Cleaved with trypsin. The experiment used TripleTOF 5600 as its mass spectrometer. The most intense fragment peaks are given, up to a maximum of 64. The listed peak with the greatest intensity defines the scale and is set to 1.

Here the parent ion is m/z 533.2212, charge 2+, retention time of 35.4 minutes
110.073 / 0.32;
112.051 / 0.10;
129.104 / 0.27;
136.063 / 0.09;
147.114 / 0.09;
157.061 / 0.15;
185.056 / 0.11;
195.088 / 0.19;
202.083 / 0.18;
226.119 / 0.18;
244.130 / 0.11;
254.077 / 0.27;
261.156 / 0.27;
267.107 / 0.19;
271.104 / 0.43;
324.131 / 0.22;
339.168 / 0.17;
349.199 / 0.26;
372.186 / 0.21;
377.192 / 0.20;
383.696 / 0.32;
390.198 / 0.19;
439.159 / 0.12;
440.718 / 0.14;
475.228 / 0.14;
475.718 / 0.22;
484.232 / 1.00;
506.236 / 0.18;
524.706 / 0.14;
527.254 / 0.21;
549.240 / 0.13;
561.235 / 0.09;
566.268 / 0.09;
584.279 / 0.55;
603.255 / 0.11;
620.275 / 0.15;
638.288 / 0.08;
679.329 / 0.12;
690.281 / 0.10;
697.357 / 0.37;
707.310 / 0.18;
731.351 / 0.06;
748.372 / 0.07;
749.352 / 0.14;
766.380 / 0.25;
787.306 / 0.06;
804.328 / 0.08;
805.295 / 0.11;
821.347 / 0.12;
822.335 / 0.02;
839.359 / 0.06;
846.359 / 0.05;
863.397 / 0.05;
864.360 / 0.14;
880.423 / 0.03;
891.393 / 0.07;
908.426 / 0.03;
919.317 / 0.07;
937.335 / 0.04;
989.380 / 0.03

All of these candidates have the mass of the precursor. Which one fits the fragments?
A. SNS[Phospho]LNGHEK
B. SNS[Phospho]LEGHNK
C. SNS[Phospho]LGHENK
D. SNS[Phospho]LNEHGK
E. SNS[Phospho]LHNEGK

The answer is SNS[Phospho]LGHENK, option C.

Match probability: 99%
Labelled peaks:
- y1, 147.114
- y2, 261.156
- y3, 390.198
- y4, 527.254
- y5, 584.279
- y6, 697.357
- y7, 864.360
- b2, 202.083
- b7, 805.295
- b8, 919.317
- y1-H2O, 129.104
- y2-NH3, 244.130
- y3-H2O, 372.186
- y5-H2O, 566.268
- y7-H3PO4, 766.380
- y7-H2O, 846.359
- y7-H3PO4++, 383.696
- y8-H3PO4, 880.423
- y8-H3PO4++, 440.718
- b2-NH3, 185.056
- b3-H3PO4, 271.104
- b7-H3PO4, 707.310
- b8-H3PO4, 821.347
- parent-H3PO4++, 484.232
- parent-NH3++, 524.706
- internal GH, 195.088
- internal HE, 267.107
- internal GHE, 324.131
- H immonium, 110.073